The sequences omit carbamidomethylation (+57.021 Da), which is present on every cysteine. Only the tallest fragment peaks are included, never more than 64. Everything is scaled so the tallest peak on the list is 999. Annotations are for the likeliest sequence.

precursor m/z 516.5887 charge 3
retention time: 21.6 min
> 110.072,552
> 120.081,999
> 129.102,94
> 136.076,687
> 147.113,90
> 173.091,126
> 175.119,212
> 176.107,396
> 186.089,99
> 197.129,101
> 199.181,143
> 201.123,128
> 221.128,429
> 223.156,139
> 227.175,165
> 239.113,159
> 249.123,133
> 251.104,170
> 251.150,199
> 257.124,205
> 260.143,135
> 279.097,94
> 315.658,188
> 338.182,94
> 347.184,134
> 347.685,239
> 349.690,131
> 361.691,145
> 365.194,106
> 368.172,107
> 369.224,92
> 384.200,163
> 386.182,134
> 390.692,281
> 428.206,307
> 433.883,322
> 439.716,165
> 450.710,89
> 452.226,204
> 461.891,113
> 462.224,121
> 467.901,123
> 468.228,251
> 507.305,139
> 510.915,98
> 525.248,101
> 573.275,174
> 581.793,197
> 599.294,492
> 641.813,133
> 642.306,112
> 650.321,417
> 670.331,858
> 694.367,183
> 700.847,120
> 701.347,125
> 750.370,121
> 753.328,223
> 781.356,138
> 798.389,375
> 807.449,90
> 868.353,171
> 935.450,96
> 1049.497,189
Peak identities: 120.081 imm F | 670.331 y5 | 136.076 imm Y | 110.072 imm H | 599.294 y4 | 221.128 a2 | 650.321 y10++ | 798.389 y6 | 433.883 y10+++ | 468.228 y7++ | 175.119 y1 | 452.226 y3 | 251.150 internal-HL | 581.793 y9++ | 1049.497 y8 | 573.275 y9-NH3++ | 439.716 b7++ | 239.113 internal-TH | 223.156 internal-HL-CO | 781.356 y6-NH3 | 386.182 b3 | 641.813 y10-NH3++ | 249.123 b2 | 701.347 y11++ M+1 | 750.370 b6 | 700.847 y11++ | 368.172 b3-H2O | 365.194 internal-HLN | 525.248 y8++ | 510.915 p-NH3+++ | 935.450 y7 | 338.182 y2
ID: FTHLNHQAFNYR
ID confidence: very strong
Runners-up: none in contention
Mods: none
Explained intensity: 63%
Precursor neutral mass: 1546.744 Da

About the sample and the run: Sample source (organism): Psylliodes chrysocephalus. enzyme=trypsin. Instrument: Q Exactive; fragmentation: HCD.